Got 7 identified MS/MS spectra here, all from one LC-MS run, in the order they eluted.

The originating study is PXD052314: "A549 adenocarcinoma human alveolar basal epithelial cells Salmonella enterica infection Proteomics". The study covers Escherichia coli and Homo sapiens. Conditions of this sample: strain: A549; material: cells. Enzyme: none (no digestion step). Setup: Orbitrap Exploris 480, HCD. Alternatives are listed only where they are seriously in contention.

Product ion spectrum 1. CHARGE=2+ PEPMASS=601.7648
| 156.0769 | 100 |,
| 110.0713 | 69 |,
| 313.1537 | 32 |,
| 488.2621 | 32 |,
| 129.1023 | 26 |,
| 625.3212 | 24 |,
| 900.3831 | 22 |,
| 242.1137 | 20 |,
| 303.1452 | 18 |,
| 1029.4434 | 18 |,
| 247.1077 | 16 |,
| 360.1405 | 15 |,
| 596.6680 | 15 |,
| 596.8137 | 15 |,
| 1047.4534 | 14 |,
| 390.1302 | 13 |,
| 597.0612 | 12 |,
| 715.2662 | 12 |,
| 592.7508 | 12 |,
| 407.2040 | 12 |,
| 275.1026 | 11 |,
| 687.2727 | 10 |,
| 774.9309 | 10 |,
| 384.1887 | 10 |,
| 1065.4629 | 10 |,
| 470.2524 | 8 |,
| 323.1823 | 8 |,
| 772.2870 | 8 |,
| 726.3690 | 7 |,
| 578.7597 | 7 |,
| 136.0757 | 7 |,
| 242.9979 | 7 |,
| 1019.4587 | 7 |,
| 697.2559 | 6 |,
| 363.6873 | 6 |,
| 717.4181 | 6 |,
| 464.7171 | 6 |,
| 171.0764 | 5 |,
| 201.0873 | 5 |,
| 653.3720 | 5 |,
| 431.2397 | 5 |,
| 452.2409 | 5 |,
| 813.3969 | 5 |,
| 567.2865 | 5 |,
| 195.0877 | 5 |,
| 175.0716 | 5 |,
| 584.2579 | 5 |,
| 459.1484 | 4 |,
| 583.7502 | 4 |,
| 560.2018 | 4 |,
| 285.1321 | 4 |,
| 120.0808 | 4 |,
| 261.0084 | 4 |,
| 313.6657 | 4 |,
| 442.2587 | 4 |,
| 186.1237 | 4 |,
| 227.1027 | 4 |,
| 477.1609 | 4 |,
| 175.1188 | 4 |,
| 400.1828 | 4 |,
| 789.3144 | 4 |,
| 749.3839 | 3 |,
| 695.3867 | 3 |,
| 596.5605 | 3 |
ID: [Gln->pyro-Glu]-QYDSTHGKFH
Estimated probability: 0.99
Runners-up: none
Fragment matches: 156.0769 y1, 303.1452 y2, 431.2397 y3, 488.2621 y4, 625.3212 y5, 726.3690 y6, 363.6873 y6(2+), 813.3969 y7, 407.2040 y7(2+), 464.7171 y8(2+), 275.1026 b2, 390.1302 b3, 477.1609 b4, 715.2662 b6, 772.2870 b7, 900.3831 b8, 1047.4534 b9, 285.1321 y2-H2O, 470.2524 y4-H2O, 459.1484 b4-H2O, 560.2018 b5-H2O, 697.2559 b6-H2O, 1029.4434 b9-H2O, 247.1077 a2, 687.2727 a6, 1019.4587 a9, 186.1237 int GK, 195.0877 int HG, 323.1823 int HGK, 110.0713 imm H, 120.0808 imm F, 136.0757 imm Y

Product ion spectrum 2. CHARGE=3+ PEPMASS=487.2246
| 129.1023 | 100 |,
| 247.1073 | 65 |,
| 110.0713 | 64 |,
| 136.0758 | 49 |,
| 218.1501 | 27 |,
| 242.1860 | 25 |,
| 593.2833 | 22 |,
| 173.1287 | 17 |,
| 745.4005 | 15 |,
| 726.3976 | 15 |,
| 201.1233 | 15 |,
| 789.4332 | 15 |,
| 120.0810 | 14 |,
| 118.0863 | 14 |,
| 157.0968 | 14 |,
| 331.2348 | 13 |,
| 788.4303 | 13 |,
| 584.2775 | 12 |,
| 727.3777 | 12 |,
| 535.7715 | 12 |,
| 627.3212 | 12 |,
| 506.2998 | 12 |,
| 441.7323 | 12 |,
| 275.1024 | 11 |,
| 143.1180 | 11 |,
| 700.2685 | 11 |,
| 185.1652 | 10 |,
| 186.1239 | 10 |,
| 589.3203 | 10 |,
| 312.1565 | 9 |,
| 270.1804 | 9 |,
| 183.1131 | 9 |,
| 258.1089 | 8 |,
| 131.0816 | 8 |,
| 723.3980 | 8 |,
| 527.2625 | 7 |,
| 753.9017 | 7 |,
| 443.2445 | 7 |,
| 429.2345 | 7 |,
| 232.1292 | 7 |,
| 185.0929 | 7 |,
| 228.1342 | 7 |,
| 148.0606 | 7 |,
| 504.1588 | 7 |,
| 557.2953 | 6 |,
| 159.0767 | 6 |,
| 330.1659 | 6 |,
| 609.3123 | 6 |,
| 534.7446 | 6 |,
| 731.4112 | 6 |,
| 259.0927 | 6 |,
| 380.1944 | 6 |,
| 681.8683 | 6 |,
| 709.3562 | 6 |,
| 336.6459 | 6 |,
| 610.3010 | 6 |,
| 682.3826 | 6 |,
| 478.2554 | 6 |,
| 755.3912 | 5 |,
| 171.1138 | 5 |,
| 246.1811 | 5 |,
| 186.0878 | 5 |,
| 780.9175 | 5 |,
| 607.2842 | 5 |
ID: [Gln->pyro-Glu]-QYDSTHGKFHGTV
Estimated probability: 0.90
Runners-up: none
Fragment matches: 118.0863 y1, 745.4005 y7, 441.7323 y8(2+), 535.7715 y10(2+), 593.2833 y11(2+), 275.1024 b2, 201.1233 y2-H2O, 527.2625 y10-NH3(2+), 584.2775 y11-H2O(2+), 247.1073 a2, 110.0713 imm H, 120.0810 imm F, 136.0758 imm Y

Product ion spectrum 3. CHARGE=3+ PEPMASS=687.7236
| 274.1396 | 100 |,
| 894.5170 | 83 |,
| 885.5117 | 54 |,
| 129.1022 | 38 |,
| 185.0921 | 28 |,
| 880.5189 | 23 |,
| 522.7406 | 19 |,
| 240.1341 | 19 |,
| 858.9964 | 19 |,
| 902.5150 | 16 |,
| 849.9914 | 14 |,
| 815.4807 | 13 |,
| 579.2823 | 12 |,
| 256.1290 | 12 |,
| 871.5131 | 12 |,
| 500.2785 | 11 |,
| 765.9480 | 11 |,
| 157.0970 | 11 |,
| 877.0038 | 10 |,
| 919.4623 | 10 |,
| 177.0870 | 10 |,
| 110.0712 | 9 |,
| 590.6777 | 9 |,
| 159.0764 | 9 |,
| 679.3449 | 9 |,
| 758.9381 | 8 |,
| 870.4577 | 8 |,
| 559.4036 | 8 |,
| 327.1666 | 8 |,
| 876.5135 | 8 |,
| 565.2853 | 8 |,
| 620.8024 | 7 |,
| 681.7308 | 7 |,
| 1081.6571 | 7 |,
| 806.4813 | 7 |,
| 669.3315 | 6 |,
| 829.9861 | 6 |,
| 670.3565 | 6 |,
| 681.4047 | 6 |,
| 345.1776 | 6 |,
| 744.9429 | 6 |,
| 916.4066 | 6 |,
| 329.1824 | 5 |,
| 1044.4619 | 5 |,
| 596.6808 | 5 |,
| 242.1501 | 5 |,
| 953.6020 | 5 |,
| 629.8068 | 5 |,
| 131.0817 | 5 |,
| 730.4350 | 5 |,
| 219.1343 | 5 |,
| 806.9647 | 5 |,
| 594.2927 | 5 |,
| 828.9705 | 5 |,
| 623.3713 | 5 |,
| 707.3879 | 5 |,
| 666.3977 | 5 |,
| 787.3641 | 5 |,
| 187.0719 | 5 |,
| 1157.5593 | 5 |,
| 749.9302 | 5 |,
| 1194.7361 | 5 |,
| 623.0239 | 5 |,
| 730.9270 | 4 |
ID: EKAGAHLQGGAKRVIISAPSA
Estimated probability: 0.90
Runners-up: none
Fragment matches: 177.0870 y2, 274.1396 y3, 345.1776 y4, 902.5150 y19(2+), 329.1824 b3, 707.3879 b7, 758.9381 b15(2+), 815.4807 b16(2+), 858.9964 b17(2+), 894.5170 b18(2+), 159.0764 y2-H2O, 256.1290 y3-H2O, 327.1666 y4-H2O, 240.1341 b2-H2O, 185.0921 b4-NH3(2+), 749.9302 b15-H2O(2+), 806.4813 b16-H2O(2+), 806.9647 b16-NH3(2+), 849.9914 b17-H2O(2+), 885.5117 b18-H2O(2+), 242.1501 int LQ, 110.0712 imm H

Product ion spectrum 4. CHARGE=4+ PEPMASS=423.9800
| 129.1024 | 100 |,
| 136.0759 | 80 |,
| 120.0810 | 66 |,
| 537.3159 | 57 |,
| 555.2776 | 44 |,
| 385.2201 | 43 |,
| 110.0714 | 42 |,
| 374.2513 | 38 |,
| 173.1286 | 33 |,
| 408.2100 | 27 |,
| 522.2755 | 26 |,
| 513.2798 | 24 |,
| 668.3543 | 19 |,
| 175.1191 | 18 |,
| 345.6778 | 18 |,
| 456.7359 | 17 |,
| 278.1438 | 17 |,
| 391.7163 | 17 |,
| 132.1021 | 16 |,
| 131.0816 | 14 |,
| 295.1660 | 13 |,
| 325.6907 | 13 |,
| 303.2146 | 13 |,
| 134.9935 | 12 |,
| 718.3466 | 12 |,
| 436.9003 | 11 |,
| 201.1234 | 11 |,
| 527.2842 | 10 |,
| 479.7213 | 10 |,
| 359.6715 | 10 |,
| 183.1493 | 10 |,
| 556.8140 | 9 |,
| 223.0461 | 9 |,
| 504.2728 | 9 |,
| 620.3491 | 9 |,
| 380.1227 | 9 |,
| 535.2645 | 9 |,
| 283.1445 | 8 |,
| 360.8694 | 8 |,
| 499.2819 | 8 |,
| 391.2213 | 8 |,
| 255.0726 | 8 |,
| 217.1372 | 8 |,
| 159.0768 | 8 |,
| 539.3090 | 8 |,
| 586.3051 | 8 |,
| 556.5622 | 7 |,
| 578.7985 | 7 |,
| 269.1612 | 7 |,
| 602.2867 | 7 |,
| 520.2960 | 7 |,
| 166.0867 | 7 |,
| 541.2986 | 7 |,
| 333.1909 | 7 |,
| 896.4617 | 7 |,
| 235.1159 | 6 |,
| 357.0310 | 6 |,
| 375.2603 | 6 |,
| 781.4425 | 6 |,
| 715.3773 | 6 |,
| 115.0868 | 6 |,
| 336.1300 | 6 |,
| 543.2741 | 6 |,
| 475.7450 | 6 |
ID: RLDHKFDLMYAKR
Estimated probability: 0.99
Runners-up: none
Fragment matches: 175.1191 y1, 303.2146 y2, 374.2513 y3, 537.3159 y4, 269.1612 y4(2+), 668.3543 y5, 781.4425 y6, 391.2213 y6(2+), 896.4617 y7, 436.9003 y10(3+), 385.2201 b3, 522.2755 b4, 325.6907 b5(2+), 456.7359 b7(2+), 513.2798 b8(2+), 578.7985 b9(2+), 504.2728 b4-H2O, 110.0714 imm H, 120.0810 imm F, 136.0759 imm Y

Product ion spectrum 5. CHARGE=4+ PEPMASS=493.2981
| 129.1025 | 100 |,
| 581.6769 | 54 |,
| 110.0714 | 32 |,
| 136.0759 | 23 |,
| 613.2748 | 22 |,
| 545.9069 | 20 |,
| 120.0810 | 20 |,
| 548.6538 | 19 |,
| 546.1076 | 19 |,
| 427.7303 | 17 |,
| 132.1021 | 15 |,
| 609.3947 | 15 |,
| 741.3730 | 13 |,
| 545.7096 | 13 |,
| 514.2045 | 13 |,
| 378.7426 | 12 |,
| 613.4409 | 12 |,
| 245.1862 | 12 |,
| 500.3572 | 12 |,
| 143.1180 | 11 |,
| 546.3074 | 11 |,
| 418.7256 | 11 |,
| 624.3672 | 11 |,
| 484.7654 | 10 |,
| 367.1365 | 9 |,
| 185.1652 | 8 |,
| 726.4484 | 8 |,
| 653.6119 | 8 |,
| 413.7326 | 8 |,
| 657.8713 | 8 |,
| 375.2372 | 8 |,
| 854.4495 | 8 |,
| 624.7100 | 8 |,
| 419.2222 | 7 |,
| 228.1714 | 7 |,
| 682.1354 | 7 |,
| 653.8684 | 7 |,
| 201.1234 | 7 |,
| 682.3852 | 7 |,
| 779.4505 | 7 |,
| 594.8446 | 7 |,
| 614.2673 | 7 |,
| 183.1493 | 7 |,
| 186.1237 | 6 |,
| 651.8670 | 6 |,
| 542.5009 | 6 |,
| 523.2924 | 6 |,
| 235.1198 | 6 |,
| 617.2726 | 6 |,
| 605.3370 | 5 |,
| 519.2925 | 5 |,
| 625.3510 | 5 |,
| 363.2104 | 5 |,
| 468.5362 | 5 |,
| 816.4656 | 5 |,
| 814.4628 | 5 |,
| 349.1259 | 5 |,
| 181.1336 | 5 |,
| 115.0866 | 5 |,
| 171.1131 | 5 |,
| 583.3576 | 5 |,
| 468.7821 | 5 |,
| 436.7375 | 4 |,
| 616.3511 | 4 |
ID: AGYKVPHPLEHKIIIRV
Estimated probability: 0.90
Runners-up: none
Fragment matches: 500.3572 y4, 613.4409 y5, 609.3947 y10(2+), 726.4484 y12(2+), 519.2925 b5, 616.3511 b6, 110.0714 imm H, 136.0759 imm Y

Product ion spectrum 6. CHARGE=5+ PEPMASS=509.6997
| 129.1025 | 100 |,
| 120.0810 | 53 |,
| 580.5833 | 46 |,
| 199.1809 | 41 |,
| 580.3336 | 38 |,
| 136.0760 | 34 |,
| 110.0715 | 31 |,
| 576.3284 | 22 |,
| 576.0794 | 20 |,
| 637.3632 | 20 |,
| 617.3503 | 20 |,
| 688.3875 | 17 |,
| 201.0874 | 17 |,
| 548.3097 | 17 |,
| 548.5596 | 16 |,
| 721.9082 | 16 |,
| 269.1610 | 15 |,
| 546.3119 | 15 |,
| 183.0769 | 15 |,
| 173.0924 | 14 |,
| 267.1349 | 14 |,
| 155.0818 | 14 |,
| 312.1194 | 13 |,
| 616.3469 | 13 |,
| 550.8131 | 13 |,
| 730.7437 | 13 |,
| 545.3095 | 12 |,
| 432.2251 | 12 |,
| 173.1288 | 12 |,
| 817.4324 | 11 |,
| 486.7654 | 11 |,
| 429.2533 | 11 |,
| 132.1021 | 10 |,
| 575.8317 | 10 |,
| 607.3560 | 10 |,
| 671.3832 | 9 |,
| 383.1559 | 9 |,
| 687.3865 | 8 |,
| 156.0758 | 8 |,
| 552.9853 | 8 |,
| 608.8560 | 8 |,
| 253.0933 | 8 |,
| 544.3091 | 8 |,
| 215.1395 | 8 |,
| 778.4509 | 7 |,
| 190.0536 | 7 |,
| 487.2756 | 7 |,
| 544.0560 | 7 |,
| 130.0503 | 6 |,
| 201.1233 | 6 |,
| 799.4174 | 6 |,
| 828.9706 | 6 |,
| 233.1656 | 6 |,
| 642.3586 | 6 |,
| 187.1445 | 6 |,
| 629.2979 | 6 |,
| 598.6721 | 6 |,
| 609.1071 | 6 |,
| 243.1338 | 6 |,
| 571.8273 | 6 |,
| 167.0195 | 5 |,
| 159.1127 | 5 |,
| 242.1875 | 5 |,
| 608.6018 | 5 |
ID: LIKGPNKHTLTQIKDAVRDGLRA
Estimated probability: 0.99
Runners-up: none
Fragment matches: 687.3865 y6, 429.2533 y8(2+), 486.7654 y9(2+), 550.8131 y10(2+), 607.3560 y11(2+), 671.3832 y12(2+), 721.9082 y13(2+), 778.4509 y14(2+), 828.9706 y15(2+), 552.9853 y15(3+), 598.6721 y16(3+), 730.7437 y20(3+), 199.1809 a2, 110.0715 imm H

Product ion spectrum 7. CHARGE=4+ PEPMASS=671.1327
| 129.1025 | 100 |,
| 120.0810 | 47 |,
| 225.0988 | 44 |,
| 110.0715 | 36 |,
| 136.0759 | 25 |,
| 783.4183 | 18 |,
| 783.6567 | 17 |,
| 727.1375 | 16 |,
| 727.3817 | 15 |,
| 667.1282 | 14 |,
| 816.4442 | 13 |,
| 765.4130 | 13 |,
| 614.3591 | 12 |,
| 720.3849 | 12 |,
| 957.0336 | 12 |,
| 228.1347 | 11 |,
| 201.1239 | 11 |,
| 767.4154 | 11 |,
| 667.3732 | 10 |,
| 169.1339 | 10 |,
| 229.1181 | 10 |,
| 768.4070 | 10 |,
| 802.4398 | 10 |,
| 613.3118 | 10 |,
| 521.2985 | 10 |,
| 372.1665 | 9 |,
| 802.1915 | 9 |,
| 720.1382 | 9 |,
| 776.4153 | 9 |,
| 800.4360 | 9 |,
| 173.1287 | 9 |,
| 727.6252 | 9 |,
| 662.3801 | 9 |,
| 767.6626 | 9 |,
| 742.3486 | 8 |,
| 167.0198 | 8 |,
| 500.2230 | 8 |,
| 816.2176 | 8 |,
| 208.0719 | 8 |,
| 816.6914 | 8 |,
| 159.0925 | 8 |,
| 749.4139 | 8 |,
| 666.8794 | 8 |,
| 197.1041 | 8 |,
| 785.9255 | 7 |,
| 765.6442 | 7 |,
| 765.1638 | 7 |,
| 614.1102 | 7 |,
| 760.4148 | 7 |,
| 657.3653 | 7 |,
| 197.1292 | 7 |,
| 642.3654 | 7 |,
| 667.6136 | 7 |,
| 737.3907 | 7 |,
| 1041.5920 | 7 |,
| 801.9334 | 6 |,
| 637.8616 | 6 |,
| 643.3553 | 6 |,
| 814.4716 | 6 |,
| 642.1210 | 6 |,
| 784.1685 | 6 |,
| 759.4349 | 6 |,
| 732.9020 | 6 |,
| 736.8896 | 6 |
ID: SHFQIEKLLNKPGLKYKPVTNQV
Estimated probability: 0.90
Runners-up: none
Fragment matches: 657.3653 y6, 225.0988 b2, 372.1665 b3, 500.2230 b4, 613.3118 b5, 742.3486 b6, 228.1347 y2-H2O, 229.1181 y2-NH3, 197.1041 a2, 666.8794 parent-NH3(4+), 110.0715 imm H, 120.0810 imm F, 136.0759 imm Y, 667.1282 parent-NH3(4+) iso1, 667.3732 parent-NH3(4+) iso2